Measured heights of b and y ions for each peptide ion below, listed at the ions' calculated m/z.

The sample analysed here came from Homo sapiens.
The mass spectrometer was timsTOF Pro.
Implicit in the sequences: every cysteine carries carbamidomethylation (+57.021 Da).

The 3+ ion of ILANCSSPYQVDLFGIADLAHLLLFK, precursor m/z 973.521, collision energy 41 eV
227.1754 349 b2
298.2125 607 b3
412.2554 270 b4
572.2861 521 b5
746.3502 717 b7
841.5294 539 y7
1006.4662 178 b9
1087.1064 999 y19++
1130.6224 656 y20++
1134.5248 355 b10
1233.5933 693 b11
1386.7251 55 b25++

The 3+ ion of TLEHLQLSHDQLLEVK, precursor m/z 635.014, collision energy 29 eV
246.1812 318 y2
344.1816 568 b3
375.2238 534 y3
481.2405 295 b4
488.3079 760 y4
491.2718 653 y8++
534.7878 392 y9++
587.7962 726 b10++
594.3246 579 b5
601.3920 57 y5
651.8255 840 b11++
708.3675 505 b12++
711.9012 772 y12++
722.3832 988 b6
729.4505 681 y6
764.9095 596 b13++
780.4307 891 y13++
829.4308 647 b14++
835.4672 528 b7
844.4775 318 y7
844.9520 999 y14++
922.4993 238 b8
1059.5582 380 b9
1068.5684 267 y9
1181.6525 284 y10

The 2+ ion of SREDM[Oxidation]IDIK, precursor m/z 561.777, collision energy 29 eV
260.1969 818 y2
373.1830 436 b3
375.2238 543 y3
488.2100 999 b4
488.3079 148 y4
635.2454 282 b5
635.3433 248 y5
748.3294 818 b6
863.3564 483 b7

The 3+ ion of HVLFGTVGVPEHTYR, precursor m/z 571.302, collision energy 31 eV
237.1346 56 b2
288.6481 45 y4++
328.1818 36 b6++
338.1823 53 y2
350.2187 38 b3
353.1694 28 y5++
401.6957 192 y6++
406.2267 37 b8++
439.2299 76 y3
451.2299 22 y7++
455.7609 25 b9++
479.7407 17 y8++
497.2871 5 b4
529.2749 26 y9++
554.3085 32 b5
576.2889 198 y4
579.7988 16 y10++
608.3094 25 y11++
637.3380 126 b12++
655.3562 32 b6
681.8437 47 y12++
687.8619 22 b13++
705.3315 133 y5
738.3857 17 y13++
754.4246 47 b7
769.3936 16 b14++
787.9199 37 y14++
802.3842 999 y6
811.4461 102 b8
901.4526 25 y7
910.5145 39 b9
958.4741 85 y8
1057.5425 48 y9
1136.6099 6 b11
1158.5902 11 y10
1215.6117 22 y11
1362.6801 11 y12